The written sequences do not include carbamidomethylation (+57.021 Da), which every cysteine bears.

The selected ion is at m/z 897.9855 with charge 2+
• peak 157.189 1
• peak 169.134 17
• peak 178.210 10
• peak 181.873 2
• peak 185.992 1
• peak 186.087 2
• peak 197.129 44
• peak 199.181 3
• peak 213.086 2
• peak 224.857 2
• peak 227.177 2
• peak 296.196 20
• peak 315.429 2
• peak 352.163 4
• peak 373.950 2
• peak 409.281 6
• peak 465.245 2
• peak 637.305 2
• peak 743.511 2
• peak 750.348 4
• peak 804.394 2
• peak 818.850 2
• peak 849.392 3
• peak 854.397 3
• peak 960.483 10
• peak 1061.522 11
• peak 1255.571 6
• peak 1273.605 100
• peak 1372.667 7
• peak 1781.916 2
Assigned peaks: 750.35 -> y6 | 960.48 -> y8 | 1061.52 -> y9 | 1273.61 -> y11 | 637.31 -> y11(2+) | 1372.67 -> y12 | 227.18 -> b2 | 1255.57 -> y11-H2O | 199.18 -> a2 | 169.13 -> internal PV-CO | 197.13 -> internal PV | 213.09 -> internal PD | 296.20 -> internal PVV | 409.28 -> internal IPVV
What it could be:
#1 LIPVVPDTPLSNESWK, 0.90
Elemental formula: C83H131N19O25
Theoretical neutral mass: 1793.9564 Da
Error: +0.1 ppm
Bond coverage: 6 of 15
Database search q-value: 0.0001
Neutral mass: 1793.956 Da
Residues whose order the peaks leave open: P3-V4, P6-D7, P9-L10, S11-K16

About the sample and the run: Species listed for the study: Spodoptera frugiperda and Trichoplusia ni. Recorded for this sample: strain: High Five; material: cells; extract: tryptic peptides, high pH reversed-phase prefractionated; method: MaxQuant Andromeda peak list, HCD FTMS. Digest: trypsin. Fragments with a clear isotope pattern were recalculated as singly charged ions.